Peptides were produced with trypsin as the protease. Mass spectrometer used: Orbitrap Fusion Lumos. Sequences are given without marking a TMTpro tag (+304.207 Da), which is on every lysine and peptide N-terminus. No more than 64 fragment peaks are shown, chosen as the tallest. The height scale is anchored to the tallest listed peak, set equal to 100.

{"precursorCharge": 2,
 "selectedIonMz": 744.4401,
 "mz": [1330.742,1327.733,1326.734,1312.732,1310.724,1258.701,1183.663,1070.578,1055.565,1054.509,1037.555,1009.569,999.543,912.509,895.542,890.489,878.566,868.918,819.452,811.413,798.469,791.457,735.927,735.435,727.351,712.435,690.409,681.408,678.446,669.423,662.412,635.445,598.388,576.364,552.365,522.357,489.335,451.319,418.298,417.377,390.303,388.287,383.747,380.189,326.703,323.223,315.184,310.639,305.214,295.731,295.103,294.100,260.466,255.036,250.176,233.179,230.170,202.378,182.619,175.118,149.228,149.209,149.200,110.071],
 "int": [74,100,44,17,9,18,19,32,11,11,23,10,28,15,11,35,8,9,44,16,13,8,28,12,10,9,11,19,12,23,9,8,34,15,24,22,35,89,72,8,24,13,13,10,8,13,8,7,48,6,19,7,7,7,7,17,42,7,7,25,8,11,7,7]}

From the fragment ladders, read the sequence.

For precursor m/z 744.4401 and charge 2+: neutral mass 1486.866 Da.

y series, read from the C-terminus, starting from water plus a proton (19.018):
y1 451.319: +432.301 = K(+304.21)
y2 598.388: +147.069 = F
y3 669.423: +71.035 = A
y4 798.469: +129.046 = E
y5 912.509: +114.040 = N
y6 999.543: +87.034 = S
y7 1070.578: +71.035 = A
Interval from the last y ion to the full peptide (MH+): 417.29 = L/I with the terminal +304.21

b series (read from the N-terminus; start 1.007, a proton):
b1 418.298: +417.291 = L/I with the terminal +304.21
b2 489.335: +71.037 = A
b3 576.364: +87.029 = S
b4 690.409: +114.045 = N
b5 819.452: +129.043 = E
b6 890.489: +71.037 = A
b7 1037.555: +147.066 = F
From the final b ion to the full peptide (MH+, water subtracted): 432.31 = K(+304.21)

Record: peptide LASNEAFK, matched; mass 1486.864 Da, calculated. Caveat: nothing in these steps tells L from I.

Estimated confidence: 99%
Explained peaks:
m/z 305.214: tag ion
m/z 390.303: a(1)
m/z 418.298: b(1)
m/z 451.319: y(1)
m/z 489.335: b(2)
m/z 576.364: b(3)
m/z 598.388: y(2)
m/z 662.412: a(4)
m/z 669.423: y(3)
m/z 690.409: b(4)
m/z 735.435: parent-H2O++
m/z 735.927: parent-NH3++
m/z 791.457: a(5)
m/z 798.469: y(4)
m/z 819.452: b(5)
m/z 890.489: b(6)
m/z 912.509: y(5)
m/z 999.543: y(6)
m/z 1009.569: a(7)
m/z 1037.555: b(7)
m/z 1070.578: y(7)